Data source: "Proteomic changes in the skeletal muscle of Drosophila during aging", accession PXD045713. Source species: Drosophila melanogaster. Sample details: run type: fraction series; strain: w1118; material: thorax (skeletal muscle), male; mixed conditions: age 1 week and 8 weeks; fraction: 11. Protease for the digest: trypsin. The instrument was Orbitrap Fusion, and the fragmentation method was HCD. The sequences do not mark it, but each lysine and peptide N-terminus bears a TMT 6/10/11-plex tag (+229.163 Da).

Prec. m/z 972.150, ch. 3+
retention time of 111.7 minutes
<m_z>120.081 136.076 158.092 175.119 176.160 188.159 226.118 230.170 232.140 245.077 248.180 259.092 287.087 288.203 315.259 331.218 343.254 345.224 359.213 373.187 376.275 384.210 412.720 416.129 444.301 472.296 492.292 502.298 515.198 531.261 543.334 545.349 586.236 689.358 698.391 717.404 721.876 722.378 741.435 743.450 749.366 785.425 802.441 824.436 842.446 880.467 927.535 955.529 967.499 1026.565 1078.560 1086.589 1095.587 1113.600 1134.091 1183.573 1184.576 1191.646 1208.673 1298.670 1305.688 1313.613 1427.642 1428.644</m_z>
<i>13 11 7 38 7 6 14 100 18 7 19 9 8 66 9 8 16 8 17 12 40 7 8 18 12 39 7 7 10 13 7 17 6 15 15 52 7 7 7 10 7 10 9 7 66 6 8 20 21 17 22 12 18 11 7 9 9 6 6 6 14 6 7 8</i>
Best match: ELPESGIASINFDETDSYPQFIGR 0.99
Modifications: only the fixed ones
Formula: C127[13C]4H197N30[15N]O44
Cleavages seen: 17 of 23
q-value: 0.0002
Organism: Drosophila melanogaster
Measured neutral mass: 2913.428 Da
Identified fragments: 175.119 (y1 +R); 232.140 (y2 +G); 345.224 (y3 +I); 492.292 (y4 +F); 717.404 (y6 +PQ); 880.467 (y7 +Y); 967.499 (y8 +S); 1183.573 (y10 +TD); 1427.642 (y12 +DE); 359.213 (b1 +E); 472.296 (b2 +L); 698.391 (b4 +PE); 785.425 (b5 +S); 842.446 (b6 +G); 955.529 (b7 +I); 1026.565 (b8 +A); 1113.600 (b9 +S); 158.092 (y1-NH3); 824.436 (b6-H2O); 1095.587 (b9-H2O); 1208.673 (b10-H2O); 331.218 (a1); 444.301 (a2); 927.535 (a7); 226.118 (internal PQ); 245.077 (internal DE); 373.187 (internal PQF); 120.081 (imm F); 136.076 (imm Y); 230.170 (tag ion); 1184.576 (y10 isotope); 1428.644 (y12 isotope)